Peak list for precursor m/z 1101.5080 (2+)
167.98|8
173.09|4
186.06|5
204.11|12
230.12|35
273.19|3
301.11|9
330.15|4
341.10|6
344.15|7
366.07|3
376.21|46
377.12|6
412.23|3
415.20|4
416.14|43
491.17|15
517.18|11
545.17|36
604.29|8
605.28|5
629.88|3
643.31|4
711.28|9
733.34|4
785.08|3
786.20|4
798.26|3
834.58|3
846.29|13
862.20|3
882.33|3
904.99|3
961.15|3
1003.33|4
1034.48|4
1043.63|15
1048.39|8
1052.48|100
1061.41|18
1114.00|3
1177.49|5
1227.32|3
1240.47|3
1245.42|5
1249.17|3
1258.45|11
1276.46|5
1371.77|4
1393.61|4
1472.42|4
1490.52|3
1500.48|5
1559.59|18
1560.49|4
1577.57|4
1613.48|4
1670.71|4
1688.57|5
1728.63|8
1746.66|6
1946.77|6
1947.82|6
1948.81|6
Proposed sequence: (+229.16)-ADEPS(+79.97)SEESDLEIDK(+229.16)
Confidence: fairly high, 90%
Alternatives: (+229.16)-ADEPSS(+79.97)EESDLEIDK(+229.16), very low, 10%
Modifications: a TMT 6/10/11-plex tag on the N-terminus, phosphorylation on S5 and a TMT 6/10/11-plex tag on K15
Molecular formula: C83[13C]8H147N18[15N]2O40P
Calculated mass: 2201.0030 Da
Error: -0.7 ppm
Precursor neutral mass: 2201.001 Da
Residues the ladder does not order: P4-S5, S6-E7, S9-D10
Fragment ions, taking the likeliest candidate:
167.98|8 <unknown>
173.09|4 <unknown>
186.06|5 <unknown>
204.11|12 <unknown>
230.12|35 <unknown>
273.19|3 <a1>
301.11|9 <b1>
330.15|4 <unknown>
341.10|6 <unknown>
344.15|7 <unknown>
366.07|3 <unknown>
376.21|46 <y1>
377.12|6 <y1 iso1>
412.23|3 <unknown>
415.20|4 <unknown>
416.14|43 <b2>
491.17|15 <y2>
517.18|11 <a3>
545.17|36 <b3>
604.29|8 <y3>
605.28|5 <unknown>
629.88|3 <unknown>
643.31|4 <unknown>
711.28|9 <b5-H3PO4>
733.34|4 <y4>
785.08|3 <unknown>
786.20|4 <unknown>
798.26|3 <b6-H3PO4>
834.58|3 <unknown>
846.29|13 <y5>
862.20|3 <unknown>
882.33|3 <unknown>
904.99|3 <unknown>
961.15|3 <unknown>
1003.33|4 <unknown>
1034.48|4 <unknown>
1043.63|15 <unknown>
1048.39|8 <y7>
1052.48|100 <parent-H3PO4 2+>
1061.41|18 <unknown>
1114.00|3 <unknown>
1177.49|5 <y8>
1227.32|3 <unknown>
1240.47|3 <unknown>
1245.42|5 <unknown>
1249.17|3 <unknown>
1258.45|11 <b10-H3PO4>
1276.46|5 <unknown>
1371.77|4 <unknown>
1393.61|4 <y10>
1472.42|4 <unknown>
1490.52|3 <unknown>
1500.48|5 <b12-H3PO4>
1559.59|18 <y12-H3PO4>
1560.49|4 <y12-H3PO4 iso1>
1577.57|4 <unknown>
1613.48|4 <unknown>
1670.71|4 <unknown>
1688.57|5 <y13-H3PO4>
1728.63|8 <b14-H3PO4>
1746.66|6 <unknown>
1946.77|6 <unknown>
1947.82|6 <unknown>
1948.81|6 <unknown>

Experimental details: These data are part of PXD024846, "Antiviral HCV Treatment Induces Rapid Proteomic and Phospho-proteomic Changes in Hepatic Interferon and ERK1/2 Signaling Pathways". The sample comes from Homo sapiens. The study asks how the liver proteome and phosphoproteome change when chronic hepatitis C is treated with direct-acting antivirals. Paired liver biopsies from 8 patients, taken before and immediately after treatment, were TMT-labelled and analysed for global proteins and phosphopeptides. Sample conditions: material: liver biopsy; clinical group: chronic hepatitis C virus infection; treatment: before and after direct-acting antiviral therapy mixed in TMT plex. Note that the instrument was Orbitrap Fusion. The fragment scans are low resolution (about ±0.5 m/z).